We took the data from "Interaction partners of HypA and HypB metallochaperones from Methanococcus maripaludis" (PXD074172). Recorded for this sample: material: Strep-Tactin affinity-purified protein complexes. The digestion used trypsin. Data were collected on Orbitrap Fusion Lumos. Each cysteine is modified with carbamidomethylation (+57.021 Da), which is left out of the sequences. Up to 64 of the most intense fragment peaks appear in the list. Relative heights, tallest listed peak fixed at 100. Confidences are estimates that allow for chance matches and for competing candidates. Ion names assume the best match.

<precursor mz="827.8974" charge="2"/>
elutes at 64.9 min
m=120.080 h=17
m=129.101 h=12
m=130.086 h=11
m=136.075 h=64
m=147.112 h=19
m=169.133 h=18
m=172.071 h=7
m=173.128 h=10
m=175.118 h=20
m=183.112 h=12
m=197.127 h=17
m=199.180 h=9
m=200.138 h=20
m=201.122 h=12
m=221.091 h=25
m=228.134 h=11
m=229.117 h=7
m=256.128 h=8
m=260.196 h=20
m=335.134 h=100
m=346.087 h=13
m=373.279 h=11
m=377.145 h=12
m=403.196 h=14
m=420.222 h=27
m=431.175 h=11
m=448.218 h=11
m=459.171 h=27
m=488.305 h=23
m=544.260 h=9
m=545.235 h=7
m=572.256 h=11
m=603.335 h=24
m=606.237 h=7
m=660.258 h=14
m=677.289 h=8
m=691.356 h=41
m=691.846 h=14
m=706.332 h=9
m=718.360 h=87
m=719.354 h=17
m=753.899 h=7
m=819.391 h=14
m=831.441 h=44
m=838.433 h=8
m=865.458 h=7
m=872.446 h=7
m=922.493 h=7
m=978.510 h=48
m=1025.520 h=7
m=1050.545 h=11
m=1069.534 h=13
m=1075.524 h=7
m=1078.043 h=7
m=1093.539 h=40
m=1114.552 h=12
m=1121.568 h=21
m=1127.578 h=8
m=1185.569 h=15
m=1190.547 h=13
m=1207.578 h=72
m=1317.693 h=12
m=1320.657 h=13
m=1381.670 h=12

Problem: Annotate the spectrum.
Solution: 147.112 -> y1 +K, 260.196 -> y2 +I, 373.279 -> y3 +L, 488.305 -> y4 +D, 603.335 -> y5 +D, 718.360 -> y6 +D, 831.441 -> y7 +I, 978.510 -> y8 +F, 1093.539 -> y9 +D, 1207.578 -> y10 +N, 1320.657 -> y11 +I, 221.091 -> b2 +YG, 335.134 -> b3 +N, 448.218 -> b4 +I, 677.289 -> b6 +ND, 129.101 -> y1-H2O, 130.086 -> y1-NH3, 1075.524 -> y9-H2O, 1190.547 -> y10-NH3, 545.235 -> b5-NH3, 660.258 -> b6-NH3, 420.222 -> a4, 819.391 -> precursor-NH3(2+), 172.071 -> int(GN), 200.138 -> int(NI-CO), 201.122 -> int(ID-CO), 228.134 -> int(NI), 229.117 -> int(ID), 346.087 -> int(DDD), 377.145 -> int(NDF), 459.171 -> int(IDDD), 120.080 -> imm(F), 136.075 -> imm(Y)

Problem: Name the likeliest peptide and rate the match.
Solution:
1. YGNINDFIDDDLIK 0.99

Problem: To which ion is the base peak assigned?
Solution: The identity of the m/z 335.134 peak is b3: the first 3 residues (YGN), charge 1+.

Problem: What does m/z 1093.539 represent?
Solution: m/z 1093.539 is labelled y9, which refers to the last 9 residues (DFIDDDLIK), charge 1+.